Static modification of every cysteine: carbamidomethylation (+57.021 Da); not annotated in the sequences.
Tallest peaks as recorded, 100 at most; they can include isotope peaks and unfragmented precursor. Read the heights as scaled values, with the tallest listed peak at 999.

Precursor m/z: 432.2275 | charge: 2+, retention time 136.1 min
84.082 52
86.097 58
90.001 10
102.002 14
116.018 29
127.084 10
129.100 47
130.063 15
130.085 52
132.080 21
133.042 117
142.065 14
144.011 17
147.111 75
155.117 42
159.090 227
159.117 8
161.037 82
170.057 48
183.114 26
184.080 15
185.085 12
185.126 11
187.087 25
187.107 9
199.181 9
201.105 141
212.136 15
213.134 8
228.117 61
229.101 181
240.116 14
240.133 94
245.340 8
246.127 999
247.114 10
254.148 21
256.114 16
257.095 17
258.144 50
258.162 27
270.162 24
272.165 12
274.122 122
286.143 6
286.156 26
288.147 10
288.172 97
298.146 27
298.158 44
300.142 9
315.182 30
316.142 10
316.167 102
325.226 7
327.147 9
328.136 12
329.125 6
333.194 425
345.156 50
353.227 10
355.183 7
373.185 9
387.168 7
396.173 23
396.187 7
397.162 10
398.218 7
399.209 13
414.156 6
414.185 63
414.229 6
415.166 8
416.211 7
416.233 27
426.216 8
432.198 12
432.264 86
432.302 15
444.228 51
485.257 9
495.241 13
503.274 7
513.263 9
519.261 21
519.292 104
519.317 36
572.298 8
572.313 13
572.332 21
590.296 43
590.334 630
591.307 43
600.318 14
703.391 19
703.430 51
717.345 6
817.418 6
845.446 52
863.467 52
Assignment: CIASVWK [99%]
PTMs: only the fixed ones | Chemical formula: C39H62N10O10S | Mass error: +3.9 ppm | Share of listed intensity explained: 68% | Bonds covered: 5 of 6 | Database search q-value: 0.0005 | Protein's organism: Xenopus laevis | Precursor neutral mass: 862.440 Da
Matched peaks:
84.08 → imm. K-NH3
86.10 → imm. L/I
129.10 → y1-H2O
130.09 → y1-NH3
133.04 → a1
147.11 → y1
159.09 → imm. W
185.13 → internal IA
187.11 → internal SV
240.13 → internal ASV-H2O
246.13 → a2
254.15 → internal IAS-H2O
256.11 → b2-H2O
258.14 → internal ASV
258.16 → internal VW-CO
272.17 → internal IAS
274.12 → b2
286.16 → internal VW
315.18 → y2-H2O
316.17 → y2-NH3
327.15 → b3-H2O
333.19 → y2
345.16 → b3
373.19 → internal SVW
414.19 → b4-H2O
444.23 → internal ASVW
513.26 → b5-H2O
519.29 → y4
572.31 → y5-H2O
590.33 → y5
703.43 → y6
717.35 → b6

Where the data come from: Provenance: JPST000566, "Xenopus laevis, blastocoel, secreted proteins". The sample analysed here came from Xenopus laevis. Proteolysis was carried out with trypsin.